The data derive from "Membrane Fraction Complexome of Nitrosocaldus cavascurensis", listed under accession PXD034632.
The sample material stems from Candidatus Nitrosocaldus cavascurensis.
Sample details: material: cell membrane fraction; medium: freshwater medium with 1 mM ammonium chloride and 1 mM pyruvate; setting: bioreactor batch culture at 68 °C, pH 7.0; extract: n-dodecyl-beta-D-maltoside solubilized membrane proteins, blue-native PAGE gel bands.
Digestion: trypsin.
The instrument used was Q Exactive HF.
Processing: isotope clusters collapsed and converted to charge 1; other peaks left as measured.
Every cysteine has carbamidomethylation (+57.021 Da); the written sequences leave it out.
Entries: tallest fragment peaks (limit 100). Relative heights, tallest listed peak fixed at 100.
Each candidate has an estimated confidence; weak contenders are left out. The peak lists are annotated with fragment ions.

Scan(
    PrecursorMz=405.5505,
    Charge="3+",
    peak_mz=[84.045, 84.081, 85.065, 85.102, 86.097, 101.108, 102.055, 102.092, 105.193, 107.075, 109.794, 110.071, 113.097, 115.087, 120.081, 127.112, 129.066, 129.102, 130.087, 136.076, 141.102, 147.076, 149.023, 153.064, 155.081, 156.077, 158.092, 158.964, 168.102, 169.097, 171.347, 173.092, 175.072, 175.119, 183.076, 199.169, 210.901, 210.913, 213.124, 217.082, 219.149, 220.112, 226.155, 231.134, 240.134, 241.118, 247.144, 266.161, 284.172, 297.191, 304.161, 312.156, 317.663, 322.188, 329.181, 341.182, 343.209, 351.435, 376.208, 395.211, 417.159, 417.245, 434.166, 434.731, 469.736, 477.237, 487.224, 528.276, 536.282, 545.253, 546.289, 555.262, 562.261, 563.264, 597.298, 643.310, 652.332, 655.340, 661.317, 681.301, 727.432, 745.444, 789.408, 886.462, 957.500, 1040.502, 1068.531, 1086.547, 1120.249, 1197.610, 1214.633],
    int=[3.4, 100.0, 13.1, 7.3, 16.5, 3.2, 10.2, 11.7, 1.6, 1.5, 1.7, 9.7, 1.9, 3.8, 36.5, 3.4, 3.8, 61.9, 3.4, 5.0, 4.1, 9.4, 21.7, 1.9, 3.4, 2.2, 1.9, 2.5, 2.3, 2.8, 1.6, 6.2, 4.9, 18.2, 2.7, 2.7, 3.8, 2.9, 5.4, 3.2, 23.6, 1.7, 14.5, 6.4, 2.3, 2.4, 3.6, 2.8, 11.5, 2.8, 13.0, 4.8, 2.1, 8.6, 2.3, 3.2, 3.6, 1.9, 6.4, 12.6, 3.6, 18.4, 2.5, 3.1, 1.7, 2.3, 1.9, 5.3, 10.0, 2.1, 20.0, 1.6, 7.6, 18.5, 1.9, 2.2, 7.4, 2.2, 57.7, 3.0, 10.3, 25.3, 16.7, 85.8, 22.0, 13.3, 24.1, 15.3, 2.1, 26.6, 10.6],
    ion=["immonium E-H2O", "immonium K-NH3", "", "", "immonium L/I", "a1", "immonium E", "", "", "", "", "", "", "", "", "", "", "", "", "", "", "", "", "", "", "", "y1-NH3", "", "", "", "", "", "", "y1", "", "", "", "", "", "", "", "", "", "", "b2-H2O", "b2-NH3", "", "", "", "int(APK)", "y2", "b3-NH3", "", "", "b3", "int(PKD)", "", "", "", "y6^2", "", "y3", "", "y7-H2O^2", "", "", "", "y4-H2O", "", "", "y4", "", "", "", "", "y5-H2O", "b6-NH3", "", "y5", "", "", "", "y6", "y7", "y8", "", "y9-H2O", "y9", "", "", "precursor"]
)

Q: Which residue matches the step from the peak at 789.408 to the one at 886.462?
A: With a residue mass of 97.053, proline (P) matches the gap of 97.054.

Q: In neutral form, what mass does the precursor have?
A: From (m/z − 1.00728) × 3 we get 1213.630 Da.

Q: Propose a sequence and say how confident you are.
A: KEAPKDEIER [0.99]

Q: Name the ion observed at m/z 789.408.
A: m/z 789.408: y6, the last 6 residues (KDEIER), charge 1+.

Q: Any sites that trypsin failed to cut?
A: 2: after K1 and K5.